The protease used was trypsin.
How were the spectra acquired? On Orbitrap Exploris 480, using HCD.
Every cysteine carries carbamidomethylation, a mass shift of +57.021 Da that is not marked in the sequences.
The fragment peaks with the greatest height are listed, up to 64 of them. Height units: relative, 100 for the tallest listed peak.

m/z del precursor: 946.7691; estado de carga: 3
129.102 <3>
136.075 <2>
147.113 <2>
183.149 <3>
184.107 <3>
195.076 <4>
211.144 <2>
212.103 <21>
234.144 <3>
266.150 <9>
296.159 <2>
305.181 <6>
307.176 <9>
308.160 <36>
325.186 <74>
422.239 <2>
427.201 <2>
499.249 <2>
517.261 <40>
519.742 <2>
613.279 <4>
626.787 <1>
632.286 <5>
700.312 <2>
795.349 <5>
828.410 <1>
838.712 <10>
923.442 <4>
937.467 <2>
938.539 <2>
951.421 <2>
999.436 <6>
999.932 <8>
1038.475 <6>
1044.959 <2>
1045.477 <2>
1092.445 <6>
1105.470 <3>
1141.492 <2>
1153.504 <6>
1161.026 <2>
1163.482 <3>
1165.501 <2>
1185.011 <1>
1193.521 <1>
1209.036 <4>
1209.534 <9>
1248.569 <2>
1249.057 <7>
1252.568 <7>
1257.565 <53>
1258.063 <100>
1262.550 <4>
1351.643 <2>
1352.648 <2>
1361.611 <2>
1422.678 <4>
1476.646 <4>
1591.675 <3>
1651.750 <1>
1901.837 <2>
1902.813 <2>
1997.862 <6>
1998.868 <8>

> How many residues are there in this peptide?
25 residues in total.

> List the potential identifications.
#1 NPIPPTMWSYNDAVVDDKYDPDASK - 99%

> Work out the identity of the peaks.
129.102 = y1-H2O | 136.075 = Y immonium | 147.113 = y1 | 183.149 = int. PI-CO | 184.107 = a2 | 195.076 = b2-NH3 | 211.144 = int. PI | 212.103 = b2 | 234.144 = y2 | 296.159 = int. PPT | 305.181 = y3 | 307.176 = b3-H2O | 308.160 = b3-NH3 | 325.186 = b3 | 422.239 = b4 | 427.201 = int. PPTM | 499.249 = y5-H2O | 517.261 = y5 | 519.742 = y9++ | 613.279 = int. PPTMW | 626.787 = y11++ | 632.286 = y6 | 700.312 = int. PPTMWS | 795.349 = y7 | 838.712 = y22+++ | 923.442 = y8 | 937.467 = b8 | 951.421 = y17++ | 1038.475 = y9 | 1153.504 = y10 | 1209.036 = y21++ | 1209.534 = y21++ isotope | 1248.569 = y22-H2O++ | 1249.057 = y22-NH3++ | 1252.568 = y11 | 1257.565 = y22++ | 1258.063 = y22++ isotope | 1351.643 = y12 | 1352.648 = y12 isotope | 1422.678 = y13 | 1651.750 = y15 | 1901.837 = y17